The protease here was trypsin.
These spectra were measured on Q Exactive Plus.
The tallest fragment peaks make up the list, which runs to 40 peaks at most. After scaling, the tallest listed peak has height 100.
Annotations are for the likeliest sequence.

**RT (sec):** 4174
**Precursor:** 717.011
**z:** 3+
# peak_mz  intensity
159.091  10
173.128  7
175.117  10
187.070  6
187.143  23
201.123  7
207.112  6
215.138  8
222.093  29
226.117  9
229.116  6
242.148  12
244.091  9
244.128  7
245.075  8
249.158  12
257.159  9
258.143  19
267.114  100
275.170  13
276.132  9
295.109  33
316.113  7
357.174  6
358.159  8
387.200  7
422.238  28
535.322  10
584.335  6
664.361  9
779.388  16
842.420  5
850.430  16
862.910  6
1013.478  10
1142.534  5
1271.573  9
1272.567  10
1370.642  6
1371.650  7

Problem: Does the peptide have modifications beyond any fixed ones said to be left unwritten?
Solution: Nope.

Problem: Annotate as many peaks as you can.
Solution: 275.170 -> y2, 422.238 -> y3, 535.322 -> y4, 664.361 -> y5, 850.430 -> y7, 1013.478 -> y8, 1142.534 -> y9, 1271.573 -> y10, 295.109 -> b2, 1370.642 -> b11, 257.159 -> y2-H2O, 258.143 -> y2-NH3, 862.910 -> y14-NH3++, 267.114 -> a2, 187.070 -> internal AD, 201.123 -> internal VE-CO, 229.116 -> internal VE, 242.148 -> internal IQ, 244.091 -> internal QD, 244.128 -> internal DK, 245.075 -> internal DE, 276.132 -> internal FQ, 316.113 -> internal ADE, 357.174 -> internal IQD, 358.159 -> internal VEE, 1272.567 -> y10 isotope, 1371.650 -> b11 isotope

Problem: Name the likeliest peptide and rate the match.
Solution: MYIQDKVEEYADEIFQK [very strong, 99%]

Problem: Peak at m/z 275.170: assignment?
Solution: The signal at m/z 275.170 corresponds to y2, namely the last 2 residues (QK), charge 1+.

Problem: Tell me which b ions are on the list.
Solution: b2 and b11.